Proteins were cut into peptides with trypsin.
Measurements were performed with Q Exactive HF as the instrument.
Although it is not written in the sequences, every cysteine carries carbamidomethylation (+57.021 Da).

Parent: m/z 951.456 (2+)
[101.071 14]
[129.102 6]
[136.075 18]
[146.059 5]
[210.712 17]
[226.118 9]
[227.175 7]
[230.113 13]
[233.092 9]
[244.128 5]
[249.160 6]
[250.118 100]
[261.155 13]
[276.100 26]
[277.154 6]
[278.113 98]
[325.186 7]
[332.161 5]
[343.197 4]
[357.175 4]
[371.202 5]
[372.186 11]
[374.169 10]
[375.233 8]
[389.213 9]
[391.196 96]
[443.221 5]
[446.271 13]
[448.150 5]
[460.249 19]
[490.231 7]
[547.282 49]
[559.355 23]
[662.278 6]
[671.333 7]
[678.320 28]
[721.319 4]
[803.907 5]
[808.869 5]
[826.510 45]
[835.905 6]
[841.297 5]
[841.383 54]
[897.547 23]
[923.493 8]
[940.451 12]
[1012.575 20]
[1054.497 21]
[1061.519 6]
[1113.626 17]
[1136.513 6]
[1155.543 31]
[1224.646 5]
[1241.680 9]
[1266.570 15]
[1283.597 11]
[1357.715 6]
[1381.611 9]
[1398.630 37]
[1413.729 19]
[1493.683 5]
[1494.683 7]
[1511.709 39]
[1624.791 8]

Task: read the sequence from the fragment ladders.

Precursor neutral mass is 1900.897 Da (m/z 951.456, charge state 2+).

Reading from the C-terminal end, the y series starts at water plus a proton (19.018):
y2 261.155: +242.137 = maybe E + L/I, or K + N; order not shown
y3 389.213: +128.058 = Q
y4 460.249: +71.036 = A
y5 547.282: +87.033 = S
y6 678.320: +131.038 = M
y7 841.383: +163.063 = Y
y8 940.451: +99.068 = V
y9 1054.497: +114.046 = N
y10 1155.543: +101.046 = T
y11 1283.597: +128.054 = Q
y12 1398.630: +115.033 = D
y13 1511.709: +113.079 = L/I
y14 1624.791: +113.082 = L/I
Gap from the last y ion to MH+: 277.11 = maybe N + Y; order not shown

Reading from the N-terminal end, the b series starts at a proton (1.007):
b2 278.113: +277.106 = maybe N + Y; order not shown
b3 391.196: +113.083 = L/I
b? 1061.519: +670.323 = a gap that this step does not resolve

These singly charged ions give only part of the sequence: [277.106]LLDQTNVYMSAQ[242.137]. Each L may be isoleucine.

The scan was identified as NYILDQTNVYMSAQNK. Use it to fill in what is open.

NY accounts for the 277.106 gap (calc. 277.106).
NK accounts for the 242.137 gap (calc. 242.138).
Calculated mass 1900.899 Da; observed 1900.897 Da.

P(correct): 99%
Fragment matches: 261.155 [y2], 389.213 [y3], 460.249 [y4], 547.282 [y5], 678.320 [y6], 841.383 [y7], 940.451 [y8], 1054.497 [y9], 1155.543 [y10], 1283.597 [y11], 1398.630 [y12], 1511.709 [y13], 1624.791 [y14], 278.113 [b2], 391.196 [b3], 1061.519 [b9], 129.102 [y1-H2O], 244.128 [y2-NH3], 371.202 [y3-H2O], 372.186 [y3-NH3], 443.221 [y4-NH3], 1266.570 [y11-NH3], 1381.611 [y12-NH3], 1494.683 [y13-NH3], 374.169 [b3-NH3], 250.118 [a2], 227.175 [internal-IL], 230.113 [internal-QT], 249.160 [internal-YI-CO], 277.154 [internal-YI], 357.175 [internal-LDQ], 101.071 [immonium Q], 136.075 [immonium Y]